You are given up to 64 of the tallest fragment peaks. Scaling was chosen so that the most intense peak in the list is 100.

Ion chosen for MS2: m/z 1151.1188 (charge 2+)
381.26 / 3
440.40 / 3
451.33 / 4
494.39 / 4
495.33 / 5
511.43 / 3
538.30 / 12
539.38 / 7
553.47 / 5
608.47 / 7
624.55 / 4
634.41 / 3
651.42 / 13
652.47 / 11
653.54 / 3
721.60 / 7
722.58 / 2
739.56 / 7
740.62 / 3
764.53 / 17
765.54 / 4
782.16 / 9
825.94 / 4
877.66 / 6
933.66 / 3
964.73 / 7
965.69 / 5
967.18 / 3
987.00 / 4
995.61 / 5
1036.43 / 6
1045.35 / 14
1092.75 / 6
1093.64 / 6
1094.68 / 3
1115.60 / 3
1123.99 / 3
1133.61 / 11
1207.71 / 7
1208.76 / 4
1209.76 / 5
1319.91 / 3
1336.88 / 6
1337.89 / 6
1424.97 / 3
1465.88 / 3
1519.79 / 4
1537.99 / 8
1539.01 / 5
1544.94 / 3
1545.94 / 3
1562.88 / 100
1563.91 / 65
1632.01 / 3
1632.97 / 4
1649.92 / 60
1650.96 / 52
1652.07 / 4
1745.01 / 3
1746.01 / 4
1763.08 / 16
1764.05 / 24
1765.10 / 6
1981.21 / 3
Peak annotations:
451.33	y3 +Q[Deamidated]FR
538.30	y4 +S
651.42	y5 +L
764.53	y6 +L
877.66	y7 +L
964.73	y8 +S
1092.75	y9 +Q
1207.71	y10 +D
1336.88	y11 +E
1465.88	y12 +E
1562.88	y13 +P
782.16	y13^2
1649.92	y14 +S
1763.08	y15 +L
967.18	y17^2 +GL
995.61	y18^2 +G
1045.35	y19^2 +V
739.56	b8
965.69	b10 +PE
1209.76	b12 +ED
1337.89	b13 +Q
1537.99	b15 +SL
1764.05	b17 +LL
1544.94	y13-H2O
1632.01	y14-H2O
1745.01	y15-H2O
721.60	b8-H2O
1519.79	b15-H2O
1632.97	b16-H2O
511.43	a6
624.55	a7
740.62	b8 isotope
765.54	y6 isotope
1208.76	y10 isotope
1539.01	b15 isotope
1563.91	y13 isotope
1765.10	b17 isotope
Top candidate: LVVGGLLSPEEDQSLLLSQ[Deamidated]FR
ID confidence: 0.95
Modifications: deamidation on Q19; Elemental formula: C103H169N25O34; Calculated monoisotopic mass: 2300.2264 Da; Mass error: -1.4 ppm; Matched intensity: 73%; Backbone bonds with an ion: 16 of 20; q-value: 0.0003; Protein match: Nucleolar complex protein 4 homolog (NOC4L, Q9BVI4); Residues: 152-172; Neutral mass: 2300.223 Da; Order not fixed by the main ion series: L1-V2, G5-L6, Q19-R21

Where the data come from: The biological material was derived from Homo sapiens. The study maps proteins bound to the long non-coding RNA TUG1 in HEK293T cells by CRISPR-guided proximity biotinylation (CARPID) followed by quantitative mass spectrometry, under normal conditions and after camptothecin treatment. MALAT1-targeted CARPID serves as a specificity comparison. Sample conditions: strain: HEK293T; material: cells; treatment: bait: MALAT1-targeting guide RNA; method: CARPID proximity labelling, LC-MS/MS. Proteins were proteolysed with trypsin. The fragment scans are low resolution (about ±0.5 m/z).